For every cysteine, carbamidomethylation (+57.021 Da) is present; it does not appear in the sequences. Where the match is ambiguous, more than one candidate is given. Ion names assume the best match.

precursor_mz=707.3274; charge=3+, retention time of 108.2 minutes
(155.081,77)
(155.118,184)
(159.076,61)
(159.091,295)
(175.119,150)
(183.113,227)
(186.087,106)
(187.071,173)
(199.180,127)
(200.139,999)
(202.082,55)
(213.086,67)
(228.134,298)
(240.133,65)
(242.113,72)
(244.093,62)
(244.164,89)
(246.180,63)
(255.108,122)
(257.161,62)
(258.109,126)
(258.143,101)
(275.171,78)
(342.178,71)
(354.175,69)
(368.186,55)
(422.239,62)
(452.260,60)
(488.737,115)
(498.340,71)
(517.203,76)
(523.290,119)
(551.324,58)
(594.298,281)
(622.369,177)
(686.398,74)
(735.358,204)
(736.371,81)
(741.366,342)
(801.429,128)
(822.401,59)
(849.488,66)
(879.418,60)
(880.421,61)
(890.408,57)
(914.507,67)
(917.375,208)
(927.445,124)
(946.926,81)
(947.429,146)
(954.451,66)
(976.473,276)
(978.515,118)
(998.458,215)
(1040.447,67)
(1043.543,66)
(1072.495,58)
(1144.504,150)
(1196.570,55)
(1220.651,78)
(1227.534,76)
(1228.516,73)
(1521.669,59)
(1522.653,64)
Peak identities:
| m/z | ion |
|---|---|
| 200.14 | a2 |
| 228.13 | b2 |
| 242.11 | int PGS |
| 257.16 | y2-H2O |
| 258.14 | y2-NH3 |
| 275.17 | y2 |
| 342.18 | b3 |
| 368.19 | y6++ |
| 422.24 | y3 |
| 488.74 | y9++ |
| 523.29 | y4 |
| 735.36 | y6 |
| 822.40 | y7 |
| 879.42 | y8 |
| 880.42 | y8 13C |
| 946.93 | y18++ |
| 947.43 | y18++ 13C |
| 976.47 | y9 |
| 1144.50 | b11 |
| 1227.53 | y12 |
| 1521.67 | y14 |
Candidate peptides:
  NINASVFFGGDPGSPDTFQK, carrying a sodium ion in place of a proton (+21.982 Da) at an undetermined site, probability 0.90
Protein match: Peptide/opine/nickel uptake family ABC transporter, periplasmic substrate-binding protein (SPO2814, Q5LPN4)
Location: 434-453
Organism: Ruegeria pomeroyi

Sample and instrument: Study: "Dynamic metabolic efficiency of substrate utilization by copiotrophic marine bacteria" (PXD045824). Species listed for the study: Alteromonas macleodii and Ruegeria pomeroyi DSS-3. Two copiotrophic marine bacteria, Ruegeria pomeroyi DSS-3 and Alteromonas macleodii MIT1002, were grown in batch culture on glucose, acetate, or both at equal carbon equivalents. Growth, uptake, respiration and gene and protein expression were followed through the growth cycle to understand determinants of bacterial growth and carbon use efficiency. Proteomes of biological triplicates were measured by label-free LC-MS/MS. Protein digestion was performed with trypsin. Mass spectrometer used: Orbitrap Fusion.